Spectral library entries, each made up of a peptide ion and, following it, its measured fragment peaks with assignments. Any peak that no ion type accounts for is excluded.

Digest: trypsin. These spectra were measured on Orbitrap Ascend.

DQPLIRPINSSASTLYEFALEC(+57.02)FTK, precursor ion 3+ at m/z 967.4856
120.081   132 <imm. F>; 129.102   161 <y1-H2O>; 130.086   154 <y1-NH3>; 136.076   267 <imm. Y>; 147.113   177 <y1>; 244.093   335 <b2>; 248.161   158 <y2>; 395.229   146 <y3>;
454.230   148 <b4>; 555.259   400 <y4>; 567.312   132 <b5>; 684.301   429 <y5>; 731.889   151 <b14-H2O²⁺>; 788.424   116 <b15-H2O²⁺>; 788.928   123 <b15-NH3²⁺>; 797.377   512 <y6>;
868.425   472 <y7>; 961.496   148 <precursor-H2O³⁺>; 1015.490   650 <y8>; 1144.539   561 <y9>; 1292.682   231 <b12>; 1307.601   1000 <y10>; 1329.185   291 <y23²⁺>; 1420.687   210 <y11>;
1521.735   150 <y12>; 1593.846   151 <b15>
Probability correct: 99%

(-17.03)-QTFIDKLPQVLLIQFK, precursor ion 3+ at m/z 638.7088
120.081   439 <imm. F>; 129.102   201 <y1-H2O>; 213.160   222 <internal VL>; 226.119   419 <internal PQ>; 294.181   157 <y2>; 339.203   178 <internal LPQ>; 357.212   136 <internal IDK>; 422.239   263 <y3>;
473.241   174 <b4>; 535.324   525 <y4>; 543.339   254 <y9²⁺>; 577.316   332 <b10²⁺>; 648.407   877 <y5>; 721.440   462 <y12²⁺>; 721.943   549 <y12²⁺+i>; 761.493   1000 <y6>;
777.982   211 <y13²⁺>; 829.446   926 <b7>; 860.560   520 <y7>; 1054.553   591 <b9>; 1085.674   330 <y9>; 1153.627   308 <b10>
Probability correct: 99%